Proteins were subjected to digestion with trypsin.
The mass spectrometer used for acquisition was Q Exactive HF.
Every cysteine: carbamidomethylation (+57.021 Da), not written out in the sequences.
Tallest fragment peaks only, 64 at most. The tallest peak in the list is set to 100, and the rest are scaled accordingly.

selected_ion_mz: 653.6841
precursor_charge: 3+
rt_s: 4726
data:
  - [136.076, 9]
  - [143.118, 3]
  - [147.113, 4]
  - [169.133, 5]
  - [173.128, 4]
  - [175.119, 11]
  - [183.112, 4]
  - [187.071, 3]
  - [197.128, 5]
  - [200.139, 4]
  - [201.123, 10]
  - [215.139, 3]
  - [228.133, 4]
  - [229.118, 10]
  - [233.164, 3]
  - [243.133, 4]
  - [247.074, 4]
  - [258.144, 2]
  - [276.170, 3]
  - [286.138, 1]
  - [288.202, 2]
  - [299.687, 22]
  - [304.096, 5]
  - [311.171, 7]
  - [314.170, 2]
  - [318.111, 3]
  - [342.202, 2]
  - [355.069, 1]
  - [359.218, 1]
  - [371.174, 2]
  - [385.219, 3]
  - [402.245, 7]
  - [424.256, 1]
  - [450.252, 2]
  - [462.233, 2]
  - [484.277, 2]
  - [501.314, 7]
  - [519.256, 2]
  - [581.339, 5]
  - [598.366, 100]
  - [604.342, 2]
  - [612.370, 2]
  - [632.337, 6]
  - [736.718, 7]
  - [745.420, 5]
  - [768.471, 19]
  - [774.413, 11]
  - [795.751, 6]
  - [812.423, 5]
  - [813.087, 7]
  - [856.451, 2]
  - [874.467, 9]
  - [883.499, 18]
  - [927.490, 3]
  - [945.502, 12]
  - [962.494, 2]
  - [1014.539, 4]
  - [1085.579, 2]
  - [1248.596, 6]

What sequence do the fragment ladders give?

The precursor at m/z 653.6841, charge 3+, has a neutral mass of 1958.030 Da.

y series | from C-terminus | start H2O + H+ (19.018):
y1 175.119: +156.101 = R
y2 288.202: +113.083 = L/I
y3 402.245: +114.043 = N
y4 501.314: +99.069 = V
y5 598.366: +97.052 = P
y7 768.471: +170.105 = a gap, perhaps A + V, or G + L/I
y8 883.499: +115.028 = D
y9 1014.539: +131.040 = M
y10 1085.579: +71.040 = A
The last y ion falls 873.46 short of MH+, which corresponds to a stretch that the mass alone does not identify

Take a proton (1.007) as the start and read the b series from the N-terminus:
b 187.071: +186.064 = a gap, perhaps W, or A + D, or E + G
b 462.233: +275.162 = a gap, perhaps F + K
b 519.256: +57.023 = G
b 632.337: +113.081 = L/I
b 745.420: +113.083 = L/I
b 874.467: +129.047 = E
b 945.502: +71.035 = A
b 1248.596: +303.094 = a stretch that the mass alone does not identify

The complement of y 768.471 lies 57.02 from b 1248.596: G
The complement of y 598.366 lies 113.08 from b 1248.596: L/I

From these steps alone: (186.064 Da)(275.162 Da)GLLEAMDGLPVNLR. Leu and Ile weigh the same, so both are written L.

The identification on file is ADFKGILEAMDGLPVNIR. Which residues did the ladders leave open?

186.064 Da is AD, whose residues add up to 186.064.
275.162 Da is FK, whose residues add up to 275.163.
Calculated mass 1958.030 Da; observed 1958.030 Da.

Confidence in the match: 0.99
Peak identities:
* 175.119 = y1
* 288.202 = y2
* 402.245 = y3
* 501.314 = y4
* 598.366 = y5
* 299.687 = y5++
* 768.471 = y7
* 883.499 = y8
* 1014.539 = y9
* 1085.579 = y10
* 187.071 = b2
* 462.233 = b4
* 519.256 = b5
* 632.337 = b6
* 745.420 = b7
* 874.467 = b8
* 945.502 = b9
* 1248.596 = b12
* 385.219 = y3-NH3
* 581.339 = y5-NH3
* 856.451 = b8-H2O
* 927.490 = b9-H2O
* 604.342 = a6
* 169.133 = int. PV-CO
* 197.128 = int. PV
* 200.139 = int. NI-CO
* 215.139 = int. LE-CO
* 228.133 = int. NI
* 243.133 = int. LE
* 247.074 = int. MD
* 276.170 = int. FK
* 286.138 = int. DGL
* 304.096 = int. MDG
* 311.171 = int. PVN
* 314.170 = int. LEA
* 318.111 = int. AMD
* 424.256 = int. LPVN